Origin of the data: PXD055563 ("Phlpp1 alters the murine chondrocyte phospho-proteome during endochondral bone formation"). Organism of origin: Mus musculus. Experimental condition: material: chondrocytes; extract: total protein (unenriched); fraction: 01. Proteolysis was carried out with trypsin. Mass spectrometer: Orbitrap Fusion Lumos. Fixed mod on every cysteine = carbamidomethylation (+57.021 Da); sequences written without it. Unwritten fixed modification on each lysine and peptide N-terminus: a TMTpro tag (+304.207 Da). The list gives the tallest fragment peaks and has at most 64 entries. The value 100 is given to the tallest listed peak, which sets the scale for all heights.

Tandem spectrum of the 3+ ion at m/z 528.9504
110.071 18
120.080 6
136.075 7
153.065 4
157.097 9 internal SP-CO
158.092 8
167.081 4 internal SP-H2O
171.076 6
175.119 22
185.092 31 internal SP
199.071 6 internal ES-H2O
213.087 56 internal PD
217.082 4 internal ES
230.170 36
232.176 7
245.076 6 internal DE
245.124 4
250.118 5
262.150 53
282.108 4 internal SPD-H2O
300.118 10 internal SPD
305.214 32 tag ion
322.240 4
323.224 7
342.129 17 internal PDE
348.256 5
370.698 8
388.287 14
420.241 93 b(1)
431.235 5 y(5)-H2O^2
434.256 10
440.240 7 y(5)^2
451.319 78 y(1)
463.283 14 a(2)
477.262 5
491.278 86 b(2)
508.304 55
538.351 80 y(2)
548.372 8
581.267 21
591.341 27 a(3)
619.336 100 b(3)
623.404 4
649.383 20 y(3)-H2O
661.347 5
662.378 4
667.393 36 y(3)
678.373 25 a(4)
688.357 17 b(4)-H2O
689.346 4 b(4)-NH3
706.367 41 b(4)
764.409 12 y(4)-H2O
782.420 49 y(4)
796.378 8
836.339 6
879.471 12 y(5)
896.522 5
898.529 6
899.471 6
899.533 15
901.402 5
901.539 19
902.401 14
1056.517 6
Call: DAQSPDESK
How sure: confident, 99%
Modified residues: only the fixed ones
Molecular formula: C54[13C]14H111N13[15N]4O25
Calculated monoisotopic mass: 1583.8288 Da
Matched intensity: 68%
Bond coverage: 8 of 8
Protein: Sister chromatid cohesion protein PDS5 homolog A (Pds5a, Q6A026)